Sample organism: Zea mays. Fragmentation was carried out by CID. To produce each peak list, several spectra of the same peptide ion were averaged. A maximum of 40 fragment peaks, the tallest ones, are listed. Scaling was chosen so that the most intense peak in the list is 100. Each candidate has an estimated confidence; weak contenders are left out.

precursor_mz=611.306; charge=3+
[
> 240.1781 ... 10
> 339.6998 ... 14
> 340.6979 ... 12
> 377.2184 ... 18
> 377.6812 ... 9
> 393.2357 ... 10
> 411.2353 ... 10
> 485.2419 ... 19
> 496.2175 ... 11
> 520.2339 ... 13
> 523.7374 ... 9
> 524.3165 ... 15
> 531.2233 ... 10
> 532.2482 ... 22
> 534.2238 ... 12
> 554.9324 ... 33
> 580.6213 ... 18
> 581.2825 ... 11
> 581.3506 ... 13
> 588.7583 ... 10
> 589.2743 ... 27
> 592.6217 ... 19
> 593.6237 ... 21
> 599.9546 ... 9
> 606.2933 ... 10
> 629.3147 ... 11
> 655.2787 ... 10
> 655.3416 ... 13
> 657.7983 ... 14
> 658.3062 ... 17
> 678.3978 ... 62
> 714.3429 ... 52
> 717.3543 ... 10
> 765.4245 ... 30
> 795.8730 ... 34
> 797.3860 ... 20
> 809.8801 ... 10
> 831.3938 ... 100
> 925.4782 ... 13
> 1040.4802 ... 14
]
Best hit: GLAYLHHDC(cam)SPGIVHR
Reliability: very strong, 99%
Competing matches: nothing close
Matched intensity: 59%
Bond coverage: 11 of 15
Residues the ladder does not order: G1-L2, D8-C9, V14-R16
Interpreted peaks: y14^2 831.3938, y6 678.3978, y12^2 714.3429, y13^2 795.8730, y7 765.4245, y10^2 589.2743, internal AYLH 485.2419, y11^2 iso1 658.3062, y4 524.3165, y9 1040.4802, y6^2 339.6998, y11^2 657.7983, y5 581.3506, b6 655.3416, b9^2 534.2238, y3 411.2353, y3-H2O 393.2357